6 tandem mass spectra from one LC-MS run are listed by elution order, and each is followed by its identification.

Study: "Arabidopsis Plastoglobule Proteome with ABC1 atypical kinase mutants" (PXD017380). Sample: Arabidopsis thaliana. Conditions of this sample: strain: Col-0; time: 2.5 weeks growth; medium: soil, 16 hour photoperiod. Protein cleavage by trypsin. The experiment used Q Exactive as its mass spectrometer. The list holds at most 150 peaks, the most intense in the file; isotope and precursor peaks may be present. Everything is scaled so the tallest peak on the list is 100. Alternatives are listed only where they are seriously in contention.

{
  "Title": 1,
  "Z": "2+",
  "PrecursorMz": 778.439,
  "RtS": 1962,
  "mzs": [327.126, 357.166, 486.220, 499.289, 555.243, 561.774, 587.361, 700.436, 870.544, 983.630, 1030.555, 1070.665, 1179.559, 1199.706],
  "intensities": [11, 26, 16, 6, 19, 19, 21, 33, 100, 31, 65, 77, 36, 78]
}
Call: DIQESIGIINTKPK - probable, 90%
Molecular formula: C68H118N18O23
Peak labels:
| m/z | ion |
|---|---|
| 486.220 | b4 |
| 555.243 | b5-H2O |
| 587.361 | y5 |
| 700.436 | y6 |
| 870.544 | y8 |
| 983.630 | y9 |
| 1070.665 | y10 |
| 1199.706 | y11 |

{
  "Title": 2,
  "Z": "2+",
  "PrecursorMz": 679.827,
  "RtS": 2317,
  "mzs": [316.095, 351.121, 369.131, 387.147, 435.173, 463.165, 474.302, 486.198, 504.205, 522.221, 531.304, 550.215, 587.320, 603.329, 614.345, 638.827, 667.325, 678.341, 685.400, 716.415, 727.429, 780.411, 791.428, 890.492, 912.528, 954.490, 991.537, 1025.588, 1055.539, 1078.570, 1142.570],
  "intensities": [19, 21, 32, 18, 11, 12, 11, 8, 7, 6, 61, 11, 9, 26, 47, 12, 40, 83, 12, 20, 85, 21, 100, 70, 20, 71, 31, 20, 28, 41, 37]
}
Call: ESSTYLM(ox)GWLR - secure, 99%
Molecular formula: C60H91N15O19S
Peak labels:
| m/z | ion |
|---|---|
| 387.147 | b4-H2O |
| 531.304 | y4 |
| 550.215 | b5-H2O |
| 614.345 | y5-CH4SO |
| 727.429 | y6-CH4SO |
| 791.428 | y6 |
| 890.492 | y7-CH4SO |
| 954.490 | y7 |
| 991.537 | y8-CH4SO |
| 1055.539 | y8 |
| 1078.570 | y9-CH4SO |
| 1142.570 | y9 |

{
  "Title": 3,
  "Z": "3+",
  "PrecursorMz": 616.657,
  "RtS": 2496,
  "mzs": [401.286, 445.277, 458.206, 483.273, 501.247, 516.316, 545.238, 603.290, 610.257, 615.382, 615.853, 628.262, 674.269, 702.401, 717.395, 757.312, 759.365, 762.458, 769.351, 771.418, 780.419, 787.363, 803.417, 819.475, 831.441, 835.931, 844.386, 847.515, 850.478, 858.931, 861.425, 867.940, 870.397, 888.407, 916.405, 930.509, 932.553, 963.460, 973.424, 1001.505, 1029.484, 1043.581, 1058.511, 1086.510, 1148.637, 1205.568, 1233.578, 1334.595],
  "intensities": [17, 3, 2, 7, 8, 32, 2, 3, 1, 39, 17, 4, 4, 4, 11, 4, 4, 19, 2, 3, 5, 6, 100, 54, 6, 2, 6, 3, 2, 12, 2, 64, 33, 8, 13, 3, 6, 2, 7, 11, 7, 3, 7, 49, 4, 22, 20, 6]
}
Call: LEGDREST(fo)LGFVDLLR - probable, 85%
Molecular formula: C80H130N22O28
From protein: Ribulose bisphosphate carboxylase large chain (rbcL, O03042)
Peak labels:
| m/z | ion |
|---|---|
| 401.286 | y3 |
| 516.316 | y4 |
| 717.395 | y12++ |
| 759.365 | a7 |
| 762.458 | y6 |
| 769.351 | b7-H2O |
| 787.363 | b7 |
| 803.417 | y14++ |
| 819.475 | y7 |
| 858.931 | y15-H2O++ |
| 867.940 | y15++ |
| 888.407 | a8 |
| 916.405 | b8 |
| 932.553 | y8 |
| 1029.484 | b9 |
| 1058.511 | a10 |
| 1086.510 | b10 |
| 1148.637 | y10 |
| 1233.578 | b11 |

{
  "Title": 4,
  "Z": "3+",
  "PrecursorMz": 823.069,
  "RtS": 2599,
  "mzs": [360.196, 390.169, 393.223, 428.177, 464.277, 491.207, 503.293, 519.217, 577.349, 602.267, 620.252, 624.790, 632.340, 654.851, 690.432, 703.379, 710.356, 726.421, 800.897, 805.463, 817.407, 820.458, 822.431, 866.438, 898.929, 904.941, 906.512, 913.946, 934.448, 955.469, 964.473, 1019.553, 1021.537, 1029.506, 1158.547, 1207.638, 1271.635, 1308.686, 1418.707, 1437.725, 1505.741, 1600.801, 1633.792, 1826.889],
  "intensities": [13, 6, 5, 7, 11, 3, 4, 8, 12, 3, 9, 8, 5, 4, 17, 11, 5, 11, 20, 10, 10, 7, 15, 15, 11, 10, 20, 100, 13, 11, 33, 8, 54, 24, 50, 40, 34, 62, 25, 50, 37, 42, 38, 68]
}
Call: EAIGEVAYGASFIEYYAEEAKR with an M+1 precursor - secure, 99%
Molecular formula: C112H164N26O37
Peak labels:
| m/z | ion |
|---|---|
| 503.293 | y4 |
| 632.340 | y5 |
| 703.379 | y6 |
| 817.407 | y14++ |
| 866.438 | y7 |
| 898.929 | y15++ |
| 934.448 | y16++ |
| 1029.506 | y8 |
| 1158.547 | y9 |
| 1271.635 | y10 |
| 1418.707 | y11 |
| 1505.741 | y12 |
| 1633.792 | y14 |

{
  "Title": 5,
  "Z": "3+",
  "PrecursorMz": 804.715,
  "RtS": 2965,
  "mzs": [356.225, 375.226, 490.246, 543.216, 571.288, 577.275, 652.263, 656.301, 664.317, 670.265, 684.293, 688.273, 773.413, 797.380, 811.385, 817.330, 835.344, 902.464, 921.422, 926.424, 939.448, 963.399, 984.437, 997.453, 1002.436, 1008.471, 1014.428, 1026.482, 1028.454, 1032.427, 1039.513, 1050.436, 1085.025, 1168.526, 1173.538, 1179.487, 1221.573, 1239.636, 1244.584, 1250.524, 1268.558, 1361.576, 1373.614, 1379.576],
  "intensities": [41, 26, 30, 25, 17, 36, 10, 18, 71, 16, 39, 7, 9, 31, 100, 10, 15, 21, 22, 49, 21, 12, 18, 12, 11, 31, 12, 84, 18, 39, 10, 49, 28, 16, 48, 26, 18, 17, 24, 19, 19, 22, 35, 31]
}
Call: LELAQFAELEAFSQFSSDLDK with an aluminium ion in place of three protons (+23.958 Da); the site is not settled - probable, 90%
From protein: ATP synthase subunit alpha, chloroplastic (atpA, P56757)
Peak labels:
| m/z | ion |
|---|---|
| 356.225 | b3 |
| 375.226 | y3 |
| 490.246 | y4 |
| 577.275 | y5 |
| 664.317 | y6 |
| 773.413 | b7 |
| 811.385 | y7 |
| 921.422 | y8-H2O |
| 926.424 | b8 |
| 939.448 | y8 |
| 984.437 | y17-H2O++ |
| 1008.471 | y9-H2O |
| 1026.482 | y9 |
| 1039.513 | b9 |
| 1168.526 | b10 |
| 1173.538 | y10 |
| 1221.573 | b11-H2O |
| 1244.584 | y11 |
| 1373.614 | y12 |

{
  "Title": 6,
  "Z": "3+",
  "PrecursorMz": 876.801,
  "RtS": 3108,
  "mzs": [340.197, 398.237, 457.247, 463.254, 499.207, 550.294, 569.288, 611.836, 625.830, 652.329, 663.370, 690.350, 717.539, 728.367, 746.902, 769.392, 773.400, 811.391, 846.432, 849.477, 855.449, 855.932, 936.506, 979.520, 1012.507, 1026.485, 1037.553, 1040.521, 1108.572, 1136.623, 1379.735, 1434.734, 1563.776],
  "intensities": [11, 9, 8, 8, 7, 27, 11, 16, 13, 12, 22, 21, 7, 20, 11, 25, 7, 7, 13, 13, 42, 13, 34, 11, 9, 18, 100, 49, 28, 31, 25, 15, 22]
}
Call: N(deam)GVPVM(ox)LPTNPIELVTSSVLSTQSK - probable, 90%
Molecular formula: C114H194N28O40S
Peak labels:
| m/z | ion |
|---|---|
| 463.254 | y4 |
| 550.294 | y5 |
| 663.370 | y6 |
| 728.367 | b7 |
| 849.477 | y8 |
| 936.506 | y9 |
| 1037.553 | y10 |
| 1040.521 | b10 |
| 1136.623 | y11 |